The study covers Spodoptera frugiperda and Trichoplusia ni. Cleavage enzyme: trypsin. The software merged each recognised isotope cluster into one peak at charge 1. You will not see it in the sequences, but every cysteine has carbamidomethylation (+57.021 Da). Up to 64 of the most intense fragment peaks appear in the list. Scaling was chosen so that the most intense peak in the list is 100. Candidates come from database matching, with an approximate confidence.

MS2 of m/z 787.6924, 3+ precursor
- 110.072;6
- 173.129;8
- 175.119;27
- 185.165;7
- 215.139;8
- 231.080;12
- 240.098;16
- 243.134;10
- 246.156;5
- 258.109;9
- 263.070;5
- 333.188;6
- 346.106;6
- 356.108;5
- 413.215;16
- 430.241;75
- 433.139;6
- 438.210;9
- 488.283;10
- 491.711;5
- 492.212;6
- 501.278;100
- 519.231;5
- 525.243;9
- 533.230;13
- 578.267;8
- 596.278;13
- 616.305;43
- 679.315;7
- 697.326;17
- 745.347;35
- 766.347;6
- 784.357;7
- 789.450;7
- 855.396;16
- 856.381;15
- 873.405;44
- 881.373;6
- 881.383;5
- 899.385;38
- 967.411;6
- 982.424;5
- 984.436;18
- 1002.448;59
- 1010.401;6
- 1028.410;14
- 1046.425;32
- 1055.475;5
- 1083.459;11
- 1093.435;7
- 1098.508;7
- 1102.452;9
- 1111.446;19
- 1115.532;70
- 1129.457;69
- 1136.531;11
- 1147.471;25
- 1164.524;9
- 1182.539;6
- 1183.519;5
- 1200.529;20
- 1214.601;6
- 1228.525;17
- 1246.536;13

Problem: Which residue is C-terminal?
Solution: It is arginine (R).

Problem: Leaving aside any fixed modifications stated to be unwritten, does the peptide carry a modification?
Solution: Yes. Modification list: oxidation on M11.

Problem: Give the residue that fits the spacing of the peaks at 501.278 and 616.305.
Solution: The difference is 115.027, which corresponds to aspartate (D), residue mass 115.027.

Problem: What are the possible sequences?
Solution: GGVSHSATSDM[Oxidation]TVIEQEDAPSAR
Chance of being right: 0.99
Close rivals: n/a

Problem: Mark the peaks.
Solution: 175.119 (y1), 246.156 (y2), 333.188 (y3), 430.241 (y4), 501.278 (y5), 616.305 (y6), 745.347 (y7), 873.405 (y8), 1002.448 (y9), 1115.532 (y10), 1214.601 (y11), 438.210 (b5), 525.243 (b6), 596.278 (b7), 697.326 (b8), 784.357 (b9), 899.385 (b10), 1046.425 (b11), 1147.471 (b12), 1246.536 (b13), 413.215 (y4-NH3), 855.396 (y8-H2O), 856.381 (y8-NH3), 984.436 (y9-H2O), 1098.508 (y10-NH3), 578.267 (b7-H2O), 679.315 (b8-H2O), 766.347 (b9-H2O), 881.373 (b10-H2O), 982.424 (b11-CH4SO), 1028.410 (b11-H2O), 1129.457 (b12-H2O), 1182.539 (b13-CH4SO), 1228.525 (b13-H2O), 215.139 (int IE-CO), 240.098 (int EQ-H2O), 243.134 (int IE), 258.109 (int EQ), 263.070 (int DM[Oxidation]), 110.072 (imm(H))

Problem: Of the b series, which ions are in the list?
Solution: b5, b6, b7, b8, b9, b10, b11, b12 and b13.

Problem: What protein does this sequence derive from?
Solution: ADP-ribosylation factor GTPase-activating protein 2 (LOC118271031, A0A9R0D700, Spodoptera frugiperda), residues 304 to 326; number of other genes with the same peptide: 1.

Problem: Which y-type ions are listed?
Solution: y1, y2, y3, y4, y5, y6, y7, y8, y9, y10 and y11.

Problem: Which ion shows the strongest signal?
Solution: Identity of m/z 501.278: y5 - the last 5 residues (APSAR), charge 1+.